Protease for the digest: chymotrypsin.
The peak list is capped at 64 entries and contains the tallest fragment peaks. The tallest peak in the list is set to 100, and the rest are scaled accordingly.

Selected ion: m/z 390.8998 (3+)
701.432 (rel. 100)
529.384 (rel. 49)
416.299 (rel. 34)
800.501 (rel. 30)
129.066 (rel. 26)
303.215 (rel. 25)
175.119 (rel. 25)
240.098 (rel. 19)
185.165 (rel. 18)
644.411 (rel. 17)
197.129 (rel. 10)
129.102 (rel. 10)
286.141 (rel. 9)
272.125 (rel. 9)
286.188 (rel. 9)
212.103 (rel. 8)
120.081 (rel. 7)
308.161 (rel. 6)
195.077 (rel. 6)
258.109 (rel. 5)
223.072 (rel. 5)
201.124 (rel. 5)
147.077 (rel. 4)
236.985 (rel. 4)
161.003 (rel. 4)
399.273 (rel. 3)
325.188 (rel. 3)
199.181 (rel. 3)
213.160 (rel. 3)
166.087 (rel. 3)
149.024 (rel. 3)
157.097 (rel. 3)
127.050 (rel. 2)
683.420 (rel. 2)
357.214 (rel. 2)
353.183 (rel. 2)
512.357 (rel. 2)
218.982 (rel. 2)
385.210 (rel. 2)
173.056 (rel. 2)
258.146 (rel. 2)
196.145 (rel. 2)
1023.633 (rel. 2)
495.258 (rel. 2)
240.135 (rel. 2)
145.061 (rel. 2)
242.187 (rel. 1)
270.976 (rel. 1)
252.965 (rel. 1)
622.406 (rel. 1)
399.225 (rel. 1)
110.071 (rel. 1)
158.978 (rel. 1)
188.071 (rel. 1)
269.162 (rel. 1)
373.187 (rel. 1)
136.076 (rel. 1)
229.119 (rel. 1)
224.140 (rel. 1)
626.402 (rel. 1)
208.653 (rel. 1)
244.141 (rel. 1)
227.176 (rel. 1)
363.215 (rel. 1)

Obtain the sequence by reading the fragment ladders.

The precursor has m/z 390.8998 and charge 3+, which gives a neutral mass of 1169.678 Da.

y fragments, read from the C-terminus, starting with one water and one proton (19.018):
y1 175.119: +156.101 = R
y2 303.215: +128.096 = K
y3 416.299: +113.084 = L/I
y4 529.384: +113.085 = L/I
y5 644.411: +115.027 = D
y6 701.432: +57.021 = G
y7 800.501: +99.069 = V
Subtract the last y ion from the whole peptide (MH+): 370.18 = a gap, not read here

From these steps alone: {370.18}VGDLLKR. Mass does not tell L from I, so L stands for either.

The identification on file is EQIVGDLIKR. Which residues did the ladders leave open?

EQI weighs 370.185, for the gap of 370.18.
The whole peptide comes to 1169.677 Da, against 1169.678 measured.

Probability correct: 0.99
Matched peaks:
int. VG-CO	129.10
int. GD-CO	145.06
int. VG	157.10
int. GD	173.06
y1	175.12
int. IV-CO	185.17
int. LI-CO	199.18
int. DL-CO	201.12
y3 2+	208.65
int. IV	213.16
int. LI	227.18
int. DL	229.12
b2-H2O	240.10
int. IK	242.19
b2	258.11
int. VGD	272.13
int. GDL	286.14
y2-NH3	286.19
y2	303.22
b3-H2O	353.18
int. IVGD	385.21
int. GDLI	399.23
y3-NH3	399.27
y3	416.30
y4-NH3	512.36
y4	529.38
y5-H2O	626.40
y5	644.41
y6-H2O	683.42
y6	701.43
y7	800.50
y9-H2O	1023.63